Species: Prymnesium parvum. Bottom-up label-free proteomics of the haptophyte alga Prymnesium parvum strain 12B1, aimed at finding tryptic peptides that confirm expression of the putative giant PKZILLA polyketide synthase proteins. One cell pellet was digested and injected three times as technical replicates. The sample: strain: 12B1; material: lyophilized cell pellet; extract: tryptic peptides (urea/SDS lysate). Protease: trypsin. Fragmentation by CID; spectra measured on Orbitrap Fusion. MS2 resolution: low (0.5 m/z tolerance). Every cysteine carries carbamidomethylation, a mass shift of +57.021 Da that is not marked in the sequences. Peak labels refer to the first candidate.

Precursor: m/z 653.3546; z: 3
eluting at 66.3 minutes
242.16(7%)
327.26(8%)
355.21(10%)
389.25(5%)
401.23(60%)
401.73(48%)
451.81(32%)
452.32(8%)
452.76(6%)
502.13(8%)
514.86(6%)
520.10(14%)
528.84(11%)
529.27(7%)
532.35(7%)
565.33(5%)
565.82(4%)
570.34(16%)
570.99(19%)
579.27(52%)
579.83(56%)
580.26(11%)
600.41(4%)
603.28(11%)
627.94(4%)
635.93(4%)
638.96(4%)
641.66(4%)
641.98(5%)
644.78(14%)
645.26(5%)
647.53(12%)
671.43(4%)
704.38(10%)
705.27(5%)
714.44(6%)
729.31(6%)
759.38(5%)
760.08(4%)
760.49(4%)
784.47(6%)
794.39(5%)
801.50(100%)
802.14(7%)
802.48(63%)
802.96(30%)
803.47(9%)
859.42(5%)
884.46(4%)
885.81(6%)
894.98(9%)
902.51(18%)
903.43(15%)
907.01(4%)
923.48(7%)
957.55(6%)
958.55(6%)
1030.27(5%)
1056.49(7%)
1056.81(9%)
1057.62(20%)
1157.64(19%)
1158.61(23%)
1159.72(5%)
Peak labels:
b3	242.16
a4	327.26
b4	355.21
y7++	401.23
y8++	451.81
b10-H2O++	520.10
b10++	528.84
y4	532.35
b11-H2O++	570.34
b11++	579.27
y11++	600.41
y5	603.28
b12++	627.94
p-H2O+++	647.53
y6	704.38
y6 isotope	705.27
b7	759.38
y7-NH3	784.47
y7	801.50
y8-H2O	884.46
y8	902.51
b9	957.55
b10	1056.49
b11	1157.64
Sequences that fit:
1) IGAIFKEPTVTPTAEQQK (prob. 99%)
Modifications: none | Formula: C88H144N22O28 | Calculated monoisotopic mass: 1957.0520 Da | Bond coverage: 9 of 17 | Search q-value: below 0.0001 | Residues whose order the peaks leave open: I1-A3, F5-E7, P8-T9, E15-K18